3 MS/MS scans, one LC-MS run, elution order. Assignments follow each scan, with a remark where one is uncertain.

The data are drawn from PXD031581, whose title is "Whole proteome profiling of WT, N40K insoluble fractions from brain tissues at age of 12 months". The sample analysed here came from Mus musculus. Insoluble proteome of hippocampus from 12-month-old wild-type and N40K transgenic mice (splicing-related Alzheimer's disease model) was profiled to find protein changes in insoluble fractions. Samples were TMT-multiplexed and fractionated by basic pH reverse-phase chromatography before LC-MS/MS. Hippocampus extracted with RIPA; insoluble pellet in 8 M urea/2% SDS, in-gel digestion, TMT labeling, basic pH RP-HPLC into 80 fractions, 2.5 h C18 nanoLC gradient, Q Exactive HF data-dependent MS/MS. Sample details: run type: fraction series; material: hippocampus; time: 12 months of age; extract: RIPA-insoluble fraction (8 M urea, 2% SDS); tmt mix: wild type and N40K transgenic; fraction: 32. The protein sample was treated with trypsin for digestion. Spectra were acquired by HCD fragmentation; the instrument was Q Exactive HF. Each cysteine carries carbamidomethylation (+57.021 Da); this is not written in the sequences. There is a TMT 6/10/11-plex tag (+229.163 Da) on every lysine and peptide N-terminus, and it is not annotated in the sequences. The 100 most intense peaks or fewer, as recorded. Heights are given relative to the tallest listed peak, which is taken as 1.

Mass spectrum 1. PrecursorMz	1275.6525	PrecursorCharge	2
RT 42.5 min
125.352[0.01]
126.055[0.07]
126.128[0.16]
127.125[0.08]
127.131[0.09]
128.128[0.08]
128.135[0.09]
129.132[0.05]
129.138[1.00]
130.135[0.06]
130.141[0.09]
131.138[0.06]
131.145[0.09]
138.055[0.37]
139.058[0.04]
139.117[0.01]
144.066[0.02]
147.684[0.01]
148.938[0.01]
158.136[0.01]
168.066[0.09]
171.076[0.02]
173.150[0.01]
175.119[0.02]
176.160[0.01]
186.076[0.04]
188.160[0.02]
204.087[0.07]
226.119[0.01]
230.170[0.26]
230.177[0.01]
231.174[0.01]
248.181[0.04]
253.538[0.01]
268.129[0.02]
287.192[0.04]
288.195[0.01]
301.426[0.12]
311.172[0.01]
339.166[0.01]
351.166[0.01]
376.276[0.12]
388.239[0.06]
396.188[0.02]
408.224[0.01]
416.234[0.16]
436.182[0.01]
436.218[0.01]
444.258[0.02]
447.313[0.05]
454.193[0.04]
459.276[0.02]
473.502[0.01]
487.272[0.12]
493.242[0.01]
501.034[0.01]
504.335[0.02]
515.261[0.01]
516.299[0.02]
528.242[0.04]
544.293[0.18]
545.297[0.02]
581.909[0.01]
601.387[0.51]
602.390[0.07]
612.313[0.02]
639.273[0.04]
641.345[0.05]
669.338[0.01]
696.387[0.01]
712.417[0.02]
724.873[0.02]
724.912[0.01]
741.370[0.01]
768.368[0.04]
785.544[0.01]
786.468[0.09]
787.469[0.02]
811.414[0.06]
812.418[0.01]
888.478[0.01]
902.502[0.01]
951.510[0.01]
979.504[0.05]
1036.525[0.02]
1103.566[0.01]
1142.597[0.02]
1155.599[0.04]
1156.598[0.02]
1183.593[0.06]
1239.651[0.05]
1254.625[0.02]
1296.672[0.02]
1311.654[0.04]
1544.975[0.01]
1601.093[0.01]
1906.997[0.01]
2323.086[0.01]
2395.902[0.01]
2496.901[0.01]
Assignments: 376.276 is y1, 447.313 is y2, 504.335 is y3, 601.387 is y4, 786.468 is y6, 1142.597 is y10, 1239.651 is y11, 1296.672 is y12, 287.192 is b1, 416.234 is b2, 487.272 is b3, 544.293 is b4, 641.345 is b5, 811.414 is b7, 979.504 is b9, 1036.525 is b10, 1183.593 is b11, 1254.625 is b12, 1311.654 is b13, 712.417 is y5-NH3, 388.239 is a2, 459.276 is a3, 516.299 is a4, 951.510 is a9, 1155.599 is a11, 171.076 is int(P[+15.9949]G), 226.119 is int(QP), 268.129 is int(GPP[+15.9949]), 339.166 is int(AGPP[+15.9949]), 396.188 is int(P[+15.9949]GPAG), 436.218 is int(PP[+15.9949]GPA), 454.193 is int(PP[+15.9949]GAD), 493.242 is int(PP[+15.9949]GPAG), 230.170 is intact tag, 126.128 is reporter, 127.125 is reporter, 127.131 is reporter, 128.128 is reporter, 128.135 is reporter, 129.132 is reporter, 129.138 is reporter, 130.135 is reporter, 130.141 is reporter, 131.138 is reporter, 131.145 is reporter, 231.174 is intact tag isotope, 288.195 is b1 isotope, 545.297 is b4 isotope, 602.390 is y4 isotope, 787.469 is y6 isotope, 812.418 is b7 isotope, 1156.598 is a11 isotope
Sequences that fit:
1. GEAGPP[+15.9949]GPAGFAGPP[+15.9949]GADGQPGAK 0.75

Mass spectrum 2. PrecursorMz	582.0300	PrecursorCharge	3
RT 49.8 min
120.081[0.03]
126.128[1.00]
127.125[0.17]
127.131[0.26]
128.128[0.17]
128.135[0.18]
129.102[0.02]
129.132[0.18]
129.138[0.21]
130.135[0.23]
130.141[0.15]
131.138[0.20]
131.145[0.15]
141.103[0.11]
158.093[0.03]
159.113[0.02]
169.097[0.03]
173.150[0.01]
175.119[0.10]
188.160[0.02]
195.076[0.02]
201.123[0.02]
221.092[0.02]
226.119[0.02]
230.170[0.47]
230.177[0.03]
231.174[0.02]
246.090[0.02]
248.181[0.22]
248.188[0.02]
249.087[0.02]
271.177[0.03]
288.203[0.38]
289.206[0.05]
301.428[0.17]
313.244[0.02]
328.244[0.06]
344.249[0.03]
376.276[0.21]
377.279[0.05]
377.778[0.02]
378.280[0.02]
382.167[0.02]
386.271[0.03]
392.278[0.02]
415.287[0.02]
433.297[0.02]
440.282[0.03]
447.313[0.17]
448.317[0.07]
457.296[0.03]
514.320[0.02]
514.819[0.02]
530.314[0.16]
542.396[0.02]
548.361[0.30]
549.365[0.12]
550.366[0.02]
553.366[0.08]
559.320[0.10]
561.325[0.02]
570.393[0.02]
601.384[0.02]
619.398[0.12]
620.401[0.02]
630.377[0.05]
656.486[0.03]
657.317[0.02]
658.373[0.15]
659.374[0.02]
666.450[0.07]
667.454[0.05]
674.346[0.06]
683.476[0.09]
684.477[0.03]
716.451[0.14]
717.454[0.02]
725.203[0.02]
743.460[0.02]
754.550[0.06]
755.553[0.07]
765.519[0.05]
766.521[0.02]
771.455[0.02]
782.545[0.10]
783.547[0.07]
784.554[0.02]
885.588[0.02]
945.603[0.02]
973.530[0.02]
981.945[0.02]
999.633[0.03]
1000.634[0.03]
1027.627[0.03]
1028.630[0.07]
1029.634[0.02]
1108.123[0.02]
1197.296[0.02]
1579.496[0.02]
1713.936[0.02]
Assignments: 376.276 is y1, 447.313 is y2, 548.361 is y3, 619.398 is y4, 716.451 is y5, 386.271 is b1, 570.393 is b3, 683.476 is b4, 782.545 is b5, 457.296 is b6^2, 1027.627 is b7, 514.320 is b7^2, 601.384 is y4-H2O, 440.282 is b2-NH3, 553.366 is b3-NH3, 666.450 is b4-NH3, 765.519 is b5-NH3, 542.396 is a3, 754.550 is a5, 999.633 is a7, 230.170 is intact tag, 126.128 is reporter, 127.125 is reporter, 127.131 is reporter, 128.128 is reporter, 128.135 is reporter, 129.132 is reporter, 129.138 is reporter, 130.135 is reporter, 130.141 is reporter, 131.138 is reporter, 131.145 is reporter, 231.174 is intact tag isotope, 377.279 is y1 isotope, 378.280 is y1 2nd isotope, 448.317 is y2 isotope, 514.819 is b7^2 isotope, 549.365 is y3 isotope, 550.366 is y3 2nd isotope, 620.401 is y4 isotope, 667.454 is b4-NH3 isotope, 684.477 is b4 isotope, 717.454 is y5 isotope, 755.553 is a5 isotope, 766.521 is b5-NH3 isotope, 783.547 is b5 isotope, 784.554 is b5 2nd isotope, 1000.634 is a7 isotope, 1028.630 is b7 isotope, 1029.634 is b7 2nd isotope
Sequences that fit:
1. RAILVMNPATAK as its M+1 isotope 0.99

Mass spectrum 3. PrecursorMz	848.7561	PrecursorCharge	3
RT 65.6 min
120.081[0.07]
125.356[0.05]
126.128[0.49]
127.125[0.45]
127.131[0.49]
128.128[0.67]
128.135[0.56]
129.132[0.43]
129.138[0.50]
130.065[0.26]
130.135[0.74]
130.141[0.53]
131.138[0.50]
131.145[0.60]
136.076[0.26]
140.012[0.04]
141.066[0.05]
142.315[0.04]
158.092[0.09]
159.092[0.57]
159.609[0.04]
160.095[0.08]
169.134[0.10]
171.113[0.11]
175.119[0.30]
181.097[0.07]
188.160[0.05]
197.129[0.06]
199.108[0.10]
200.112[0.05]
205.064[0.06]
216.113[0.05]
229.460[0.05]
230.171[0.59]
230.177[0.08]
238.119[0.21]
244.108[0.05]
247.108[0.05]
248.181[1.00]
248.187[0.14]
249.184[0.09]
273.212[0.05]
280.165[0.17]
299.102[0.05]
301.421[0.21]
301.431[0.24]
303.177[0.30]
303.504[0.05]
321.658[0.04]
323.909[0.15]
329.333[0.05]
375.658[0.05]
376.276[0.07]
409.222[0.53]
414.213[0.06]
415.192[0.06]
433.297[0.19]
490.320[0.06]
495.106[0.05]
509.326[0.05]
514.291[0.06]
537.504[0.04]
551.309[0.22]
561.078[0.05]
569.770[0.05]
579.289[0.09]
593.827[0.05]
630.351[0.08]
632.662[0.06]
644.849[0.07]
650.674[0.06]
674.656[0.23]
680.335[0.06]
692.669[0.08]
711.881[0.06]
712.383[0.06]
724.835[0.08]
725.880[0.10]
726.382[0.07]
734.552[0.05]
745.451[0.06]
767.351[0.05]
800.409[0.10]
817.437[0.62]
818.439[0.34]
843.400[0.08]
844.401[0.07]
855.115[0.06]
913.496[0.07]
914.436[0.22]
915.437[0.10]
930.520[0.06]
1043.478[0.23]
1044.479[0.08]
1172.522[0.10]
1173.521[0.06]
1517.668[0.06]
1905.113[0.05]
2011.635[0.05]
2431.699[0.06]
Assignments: 175.119 is y1, 303.177 is y3, 579.289 is y5, 680.335 is y6, 843.400 is y7, 914.436 is y8, 1043.478 is y9, 1172.522 is y10, 817.437 is b5, 409.222 is b5^2, 930.520 is b6, 514.291 is b7^2, 158.092 is y1-NH3, 414.213 is y4-H2O, 415.192 is y4-NH3, 800.409 is b5-NH3, 913.496 is b6-NH3, 120.081 is F immonium, 136.076 is Y immonium, 159.092 is W immonium, 230.171 is intact tag, 126.128 is reporter, 127.125 is reporter, 127.131 is reporter, 128.128 is reporter, 128.135 is reporter, 129.132 is reporter, 129.138 is reporter, 130.135 is reporter, 130.141 is reporter, 131.138 is reporter, 131.145 is reporter, 160.095 is W immonium isotope, 818.439 is b5 isotope, 844.401 is y7 isotope, 915.437 is y8 isotope, 1044.479 is y9 isotope, 1173.521 is y10 isotope
Sequences that fit:
1. RQSTDLPTGWEEAYTFEGAR as its M+1 isotope 0.99